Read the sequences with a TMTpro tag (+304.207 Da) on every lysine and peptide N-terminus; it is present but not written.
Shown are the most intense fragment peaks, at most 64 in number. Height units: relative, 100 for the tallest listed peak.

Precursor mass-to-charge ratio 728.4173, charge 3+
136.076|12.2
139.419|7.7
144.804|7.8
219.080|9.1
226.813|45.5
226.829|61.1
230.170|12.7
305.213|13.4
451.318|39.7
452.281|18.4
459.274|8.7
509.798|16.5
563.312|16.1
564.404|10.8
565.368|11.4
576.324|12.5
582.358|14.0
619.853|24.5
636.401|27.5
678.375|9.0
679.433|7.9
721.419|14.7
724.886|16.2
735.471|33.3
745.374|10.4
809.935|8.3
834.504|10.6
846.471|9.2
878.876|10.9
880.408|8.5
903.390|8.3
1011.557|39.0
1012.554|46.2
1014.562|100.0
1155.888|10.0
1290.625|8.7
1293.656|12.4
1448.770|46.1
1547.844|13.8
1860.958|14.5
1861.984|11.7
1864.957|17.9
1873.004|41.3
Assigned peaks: 136.076: Imm-Y, 305.213: whole tag, 451.318: y1, 452.281: b1, 565.368: b2, 582.358: y2, 636.401: b3, 724.886: y10++, 735.471: b4, 809.935: y12++, 846.471: y4, 1448.770: y10, 1547.844: y11
Peptide candidates:
- FLAVPAEALVYTMK and a sodium ion in place of a proton (+21.982 Da), position not fixed by the fragments (90%)

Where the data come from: Proteolysis was carried out with trypsin. Acquisition instrument: Orbitrap Fusion Lumos.